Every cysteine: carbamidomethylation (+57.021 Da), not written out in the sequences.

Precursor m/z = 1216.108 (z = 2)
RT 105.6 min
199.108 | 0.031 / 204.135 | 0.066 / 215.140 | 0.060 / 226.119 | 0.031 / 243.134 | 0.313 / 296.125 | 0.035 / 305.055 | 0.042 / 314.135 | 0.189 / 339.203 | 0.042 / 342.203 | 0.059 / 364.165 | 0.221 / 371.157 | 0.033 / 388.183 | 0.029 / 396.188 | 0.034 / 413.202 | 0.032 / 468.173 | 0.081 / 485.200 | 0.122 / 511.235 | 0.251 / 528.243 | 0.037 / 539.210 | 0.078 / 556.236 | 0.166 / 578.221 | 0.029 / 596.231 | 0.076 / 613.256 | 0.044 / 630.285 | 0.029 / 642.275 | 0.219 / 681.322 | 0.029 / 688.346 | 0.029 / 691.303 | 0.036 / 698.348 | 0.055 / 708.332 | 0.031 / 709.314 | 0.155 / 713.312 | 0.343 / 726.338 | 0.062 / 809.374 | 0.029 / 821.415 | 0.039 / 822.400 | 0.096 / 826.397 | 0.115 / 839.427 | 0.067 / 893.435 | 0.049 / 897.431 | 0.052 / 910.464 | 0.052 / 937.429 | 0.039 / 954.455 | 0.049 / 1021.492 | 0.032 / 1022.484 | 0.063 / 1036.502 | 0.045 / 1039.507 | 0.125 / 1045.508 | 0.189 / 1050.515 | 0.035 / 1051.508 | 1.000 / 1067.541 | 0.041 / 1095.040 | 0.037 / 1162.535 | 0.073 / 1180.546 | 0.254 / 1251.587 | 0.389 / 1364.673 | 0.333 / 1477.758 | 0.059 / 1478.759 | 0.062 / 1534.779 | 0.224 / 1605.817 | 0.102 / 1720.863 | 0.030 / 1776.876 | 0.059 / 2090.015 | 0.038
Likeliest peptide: LEVPTDGNAGLLAEPQIAMFCGK
Assignment confidence: high
Chemical formula: C106H171N27O34S2; Backbone bonds with an ion: 17 of 22; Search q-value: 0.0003; Taxon: Mus musculus; Precursor neutral mass: 2430.201 Da
Ions assigned: {"1051.508": "y9", "1251.587": "y11", "713.312": "y6", "1364.673": "y12", "243.134": "b2", "1180.546": "y10", "511.235": "y4", "1534.779": "y14", "364.165": "y3", "642.275": "y5", "314.135": "internal PTD", "1045.508": "y20++", "556.236": "internal PTDGNA", "485.200": "internal PTDGN", "826.397": "b8", "1605.817": "b16", "1162.535": "y10-H2O", "204.135": "y2", "1478.759": "b15 13C", "215.140": "a2", "342.203": "b3", "1477.758": "b15", "1776.876": "y17", "897.431": "b9", "954.455": "b10", "1036.502": "y20-H2O++", "339.203": "internal PQI", "1067.541": "b11", "937.429": "b10-NH3", "2090.015": "y20", "1095.040": "y21++", "296.125": "internal PTD-H2O", "1050.515": "b11-NH3", "371.157": "internal PTDG", "413.202": "internal VPTD", "199.108": "internal PT", "226.119": "internal PQ", "809.374": "b8-NH3", "688.346": "internal PQIAMF"}

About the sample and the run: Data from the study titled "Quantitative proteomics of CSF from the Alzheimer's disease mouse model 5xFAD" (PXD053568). Derived from Mus musculus. Experimental condition: material: cerebrospinal fluid. Enzyme used for proteolysis: trypsin. Fragmentation was carried out by HCD, with Q Exactive HF as the instrument.